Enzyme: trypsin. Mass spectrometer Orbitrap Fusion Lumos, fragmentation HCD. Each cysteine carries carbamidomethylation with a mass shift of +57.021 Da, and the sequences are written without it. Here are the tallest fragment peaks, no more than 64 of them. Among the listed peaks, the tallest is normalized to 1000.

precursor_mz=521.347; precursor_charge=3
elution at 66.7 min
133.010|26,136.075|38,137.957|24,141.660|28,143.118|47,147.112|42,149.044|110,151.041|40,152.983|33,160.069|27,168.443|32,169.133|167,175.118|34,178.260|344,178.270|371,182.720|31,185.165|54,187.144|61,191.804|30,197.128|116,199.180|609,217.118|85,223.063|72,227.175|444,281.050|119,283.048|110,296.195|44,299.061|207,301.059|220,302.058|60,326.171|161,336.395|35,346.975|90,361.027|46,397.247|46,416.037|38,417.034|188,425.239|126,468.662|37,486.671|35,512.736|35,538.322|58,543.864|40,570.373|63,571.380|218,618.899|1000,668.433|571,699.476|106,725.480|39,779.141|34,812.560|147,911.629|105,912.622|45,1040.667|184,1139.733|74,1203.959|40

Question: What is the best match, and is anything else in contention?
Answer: ILVPVEVIKPITLK
Estimated probability: 0.99

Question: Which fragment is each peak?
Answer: y(1) at 147.112; y(5) at 571.380; y(6) at 699.476; y(7) at 812.560; y(8) at 911.629; y(9) at 1040.667; y(10) at 1139.733; y(10) 2+ at 570.373; y(11) 2+ at 618.899; y(12) 2+ at 668.433; b(2) at 227.175; a(2) at 199.180; internal VP-CO at 169.133; internal VP at 197.128; internal VPV at 296.195; internal PVE at 326.171; internal VPVE at 425.239; internal PVEVI at 538.322